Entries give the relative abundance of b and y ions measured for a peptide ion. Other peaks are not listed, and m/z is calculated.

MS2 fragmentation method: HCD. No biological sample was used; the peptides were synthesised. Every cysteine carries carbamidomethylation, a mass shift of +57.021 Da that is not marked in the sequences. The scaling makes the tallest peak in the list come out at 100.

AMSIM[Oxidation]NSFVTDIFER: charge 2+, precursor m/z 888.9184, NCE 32
175.1190	41	y1
203.0849	34	b2
290.1169	57	b3
304.1616	15	y2
403.2010	8	b4
451.2299	48	y3
550.2364	10	b5
564.3140	57	y4
614.3038	2	y10++
664.2793	3	b6
679.3409	33	y5
687.8215	5	y11++
744.3636	3	y12++
751.3113	5	b7
780.3887	95	y6
879.4570	87	y7
1026.5255	88	y8
1113.5575	71	y9
1227.6005	100	y10
1374.6359	42	y11
1487.7198	3	y12
1574.7520	8	y13

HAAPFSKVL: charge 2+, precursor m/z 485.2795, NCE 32
132.1019	6	y1
209.1033	100	b2
231.1703	25	y2
280.1404	67	b3
306.1505	1	b6++
345.7129	1	y6++
359.2653	7	y3
370.1979	6	b7++
377.1932	5	b4
419.7321	53	b8++
446.2973	5	y4
524.2616	50	b5
611.2936	70	b6
690.4185	15	y6
739.3886	39	b7
761.4556	11	y7
832.4927	4	y8

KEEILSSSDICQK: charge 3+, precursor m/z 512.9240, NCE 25
147.1128	9	y1
258.1448	10	b2
274.6467	5	y4++
275.1714	7	y2
307.1814	10	b5++
332.1602	3	y5++
350.6974	14	b6++
375.6762	16	y6++
387.1874	6	b3
419.1922	15	y7++
435.2020	46	y3
462.7082	8	y8++
495.2429	25	b9++
500.2715	100	b4
548.2861	44	y4
613.3555	71	b5
663.3130	65	y5
700.3876	25	b6
750.3451	64	y6
787.4196	14	b7
837.3771	38	y7
874.4517	2	b8
924.4091	35	y8
989.4786	17	b9

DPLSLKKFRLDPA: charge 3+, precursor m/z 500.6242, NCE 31
187.1077	100	y2
213.0870	29	b2
302.1347	4	y3
326.1711	10	b3
413.2031	5	b4
423.7452	6	y7++
487.7927	12	y8++
526.2871	1	b5
543.3269	10	b9++
544.3348	12	y9++
571.3198	5	y5
587.8508	88	y10++
599.8690	76	b10++
644.3928	93	y11++
657.3824	60	b11++
692.9192	17	y12++
705.9088	4	b12++
718.3882	18	y6
846.4832	15	y7
974.5782	4	y8

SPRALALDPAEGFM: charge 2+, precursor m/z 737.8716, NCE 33
150.0583	18	y1
185.0921	1	b2
297.1267	20	y2
341.1932	1	b3
354.1482	2	y3
412.2303	2	b4
412.7349	8	b8++
461.2613	15	b9++
483.1908	3	y4
496.7798	9	b10++
525.3143	6	b5
561.3011	5	b11++
589.8118	8	b12++
596.3515	9	b6
651.2807	11	y6
663.3461	1	b13++
709.4355	19	b7
824.4625	100	b8
921.5153	1	b9
992.5524	16	b10
1121.5950	17	b11
1178.6165	28	b12
1325.6848	2	b13

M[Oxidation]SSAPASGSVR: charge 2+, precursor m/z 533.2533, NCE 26
175.1190	1	y1
235.0747	37	b2
322.1067	9	b3
337.1850	17	y7++
372.7036	2	y8++
393.1439	16	b4
418.2408	4	y4
505.2729	6	y5
576.3100	4	y6
673.3628	100	y7
744.3999	23	y8
831.4319	26	y9
918.4639	7	y10